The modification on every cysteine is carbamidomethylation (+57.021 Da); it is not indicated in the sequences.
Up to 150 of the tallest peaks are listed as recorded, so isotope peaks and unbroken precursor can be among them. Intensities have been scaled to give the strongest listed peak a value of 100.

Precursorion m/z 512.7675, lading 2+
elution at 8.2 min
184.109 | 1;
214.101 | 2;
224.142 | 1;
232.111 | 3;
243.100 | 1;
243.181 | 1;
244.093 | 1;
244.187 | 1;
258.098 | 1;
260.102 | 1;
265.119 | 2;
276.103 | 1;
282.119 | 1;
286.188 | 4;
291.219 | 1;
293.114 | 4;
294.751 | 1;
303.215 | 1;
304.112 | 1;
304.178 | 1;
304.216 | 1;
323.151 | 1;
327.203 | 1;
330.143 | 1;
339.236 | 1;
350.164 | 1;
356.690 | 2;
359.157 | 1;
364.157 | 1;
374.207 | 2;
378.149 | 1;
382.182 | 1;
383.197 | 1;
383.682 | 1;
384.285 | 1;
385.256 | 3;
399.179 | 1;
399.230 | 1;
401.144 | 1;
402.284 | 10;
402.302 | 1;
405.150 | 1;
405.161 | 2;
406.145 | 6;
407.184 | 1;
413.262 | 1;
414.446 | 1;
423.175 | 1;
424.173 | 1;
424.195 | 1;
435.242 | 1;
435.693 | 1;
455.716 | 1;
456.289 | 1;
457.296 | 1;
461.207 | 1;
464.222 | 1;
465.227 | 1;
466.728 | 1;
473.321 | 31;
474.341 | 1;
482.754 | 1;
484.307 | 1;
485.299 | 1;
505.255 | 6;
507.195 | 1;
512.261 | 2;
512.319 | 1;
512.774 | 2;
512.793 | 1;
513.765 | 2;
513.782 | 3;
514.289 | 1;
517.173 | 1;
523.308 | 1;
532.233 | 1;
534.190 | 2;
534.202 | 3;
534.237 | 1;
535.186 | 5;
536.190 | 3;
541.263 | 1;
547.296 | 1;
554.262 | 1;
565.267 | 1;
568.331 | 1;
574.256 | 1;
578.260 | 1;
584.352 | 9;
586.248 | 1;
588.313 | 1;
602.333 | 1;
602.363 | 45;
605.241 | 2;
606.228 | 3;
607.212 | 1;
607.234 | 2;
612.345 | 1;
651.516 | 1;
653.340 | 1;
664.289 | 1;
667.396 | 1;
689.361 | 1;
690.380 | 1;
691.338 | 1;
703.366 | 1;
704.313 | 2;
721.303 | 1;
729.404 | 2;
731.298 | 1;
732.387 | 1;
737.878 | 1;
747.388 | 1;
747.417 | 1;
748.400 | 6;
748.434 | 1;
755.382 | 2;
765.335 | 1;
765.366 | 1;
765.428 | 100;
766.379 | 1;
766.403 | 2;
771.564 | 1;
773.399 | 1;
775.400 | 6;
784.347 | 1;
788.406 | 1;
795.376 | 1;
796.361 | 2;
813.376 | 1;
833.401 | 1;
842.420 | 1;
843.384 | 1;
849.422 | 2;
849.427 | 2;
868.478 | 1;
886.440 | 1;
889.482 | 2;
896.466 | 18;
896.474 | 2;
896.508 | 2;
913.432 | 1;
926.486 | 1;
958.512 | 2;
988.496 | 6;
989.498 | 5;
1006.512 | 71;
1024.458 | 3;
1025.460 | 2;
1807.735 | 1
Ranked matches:
1) QMYEAVKR - 99%
Chemical formula: C44H73N13O13S
Error: +3.2 ppm
Share of listed intensity explained: 56%
Bonds covered: 6 of 7
Residues the ladder does not order: K7-R8
Fragment matches:
- 232.111: a2
- 265.119: internal YE-CO
- 286.188: y2-NH3
- 293.114: internal YE
- 303.215: y2
- 385.256: y3-NH3
- 402.284: y3
- 405.161: b3-H2O
- 406.145: b3-NH3
- 423.175: b3
- 456.289: y4-NH3
- 473.321: y4
- 534.202: b4-H2O
- 535.186: b4-NH3
- 536.190: b4-NH3 isotope
- 584.352: y5-H2O
- 602.363: y5
- 605.241: b5-H2O
- 606.228: b5-NH3
- 607.234: b5-NH3 isotope
- 704.313: b6-H2O
- 747.417: y6-H2O
- 748.400: y6-NH3
- 765.428: y6
- 896.466: y7

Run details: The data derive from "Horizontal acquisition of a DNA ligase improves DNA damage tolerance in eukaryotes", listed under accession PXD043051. The biological source of the sample is Adineta vaga. Sample details: material: whole animal soluble protein extract. The digest was prepared with trypsin. The peptides were measured on timsTOF Pro.